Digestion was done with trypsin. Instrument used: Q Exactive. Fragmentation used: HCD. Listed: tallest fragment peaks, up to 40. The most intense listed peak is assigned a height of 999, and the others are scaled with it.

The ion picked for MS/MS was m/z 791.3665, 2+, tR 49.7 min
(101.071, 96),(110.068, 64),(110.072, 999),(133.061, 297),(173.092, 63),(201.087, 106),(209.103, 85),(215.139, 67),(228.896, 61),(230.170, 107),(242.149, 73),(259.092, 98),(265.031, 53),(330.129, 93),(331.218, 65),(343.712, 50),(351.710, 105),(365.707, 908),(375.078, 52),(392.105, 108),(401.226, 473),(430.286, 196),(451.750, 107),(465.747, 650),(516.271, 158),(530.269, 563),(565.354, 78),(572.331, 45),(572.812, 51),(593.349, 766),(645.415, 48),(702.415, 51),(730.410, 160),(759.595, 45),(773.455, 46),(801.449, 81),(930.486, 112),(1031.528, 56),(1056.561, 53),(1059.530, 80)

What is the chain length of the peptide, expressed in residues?
11 residues long.

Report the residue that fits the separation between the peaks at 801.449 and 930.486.
Observed difference: 129.037. Matching residue: glutamate (E). Residue mass: 129.043.

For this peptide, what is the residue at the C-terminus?
Asparagine (N)

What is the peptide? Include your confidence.
[TMT6plex]-TVYHAEEIQC[Methylthio]N (confident, 99%)

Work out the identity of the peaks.
101.071 [Q immonium]; 110.072 [H immonium]; 133.061 [y1]; 173.092 [internal AE-CO]; 201.087 [internal AE]; 209.103 [internal HA]; 230.170 [tag ion]; 242.149 [internal IQ]; 259.092 [internal EE]; 265.031 [y2-NH3]; 330.129 [internal AEE]; 331.218 [b1]; 392.105 [y3-H2O]; 401.226 [b5++]; 430.286 [b2]; 465.747 [b6++]; 530.269 [b7++]; 565.354 [a3]; 593.349 [b3]; 702.415 [a4]; 730.410 [b4]; 773.455 [a5]; 801.449 [b5]; 930.486 [b6]; 1059.530 [b7]